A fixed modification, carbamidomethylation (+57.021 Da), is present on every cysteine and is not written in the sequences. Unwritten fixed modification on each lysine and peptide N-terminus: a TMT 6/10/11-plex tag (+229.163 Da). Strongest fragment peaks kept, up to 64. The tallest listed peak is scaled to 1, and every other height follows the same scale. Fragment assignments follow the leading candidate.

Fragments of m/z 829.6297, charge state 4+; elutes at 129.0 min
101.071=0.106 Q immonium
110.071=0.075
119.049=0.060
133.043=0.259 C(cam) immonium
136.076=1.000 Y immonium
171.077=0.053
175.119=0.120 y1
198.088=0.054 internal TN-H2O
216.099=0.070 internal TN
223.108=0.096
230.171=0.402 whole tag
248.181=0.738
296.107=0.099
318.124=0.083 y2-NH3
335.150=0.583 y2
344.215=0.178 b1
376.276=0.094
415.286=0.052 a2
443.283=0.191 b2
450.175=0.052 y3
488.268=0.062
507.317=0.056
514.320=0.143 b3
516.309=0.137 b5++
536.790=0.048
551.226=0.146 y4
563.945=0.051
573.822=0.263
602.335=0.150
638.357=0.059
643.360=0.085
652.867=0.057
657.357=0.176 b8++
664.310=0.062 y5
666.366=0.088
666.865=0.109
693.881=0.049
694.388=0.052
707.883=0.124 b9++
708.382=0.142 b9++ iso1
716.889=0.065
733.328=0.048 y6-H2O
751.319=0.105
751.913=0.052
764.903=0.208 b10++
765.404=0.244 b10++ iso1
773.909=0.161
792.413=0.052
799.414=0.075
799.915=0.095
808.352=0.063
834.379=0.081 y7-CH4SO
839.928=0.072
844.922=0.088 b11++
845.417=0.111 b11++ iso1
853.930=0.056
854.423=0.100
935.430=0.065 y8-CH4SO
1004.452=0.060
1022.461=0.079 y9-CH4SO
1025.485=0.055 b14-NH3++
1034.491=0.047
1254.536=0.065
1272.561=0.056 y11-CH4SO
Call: NVACKNGQ[-17.0265]TNCYQSYSTM[+15.9949]SITDCR
Confidence: 35%
Competing matches: NVACKN[-17.0265]GQTNCYQSYSTM[+15.9949]SITDCR - 35%
Neutral mass: 3314.490 Da

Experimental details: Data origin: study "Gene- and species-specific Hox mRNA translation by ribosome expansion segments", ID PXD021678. Sample: Mus musculus. Experimental condition: strain: C3H/10T1/2; material: cell lysate; extract: 4xS1m aptamer RNA pulldown, RNase A eluate. The digestion used trypsin. These are HCD spectra acquired on LTQ Orbitrap Elite.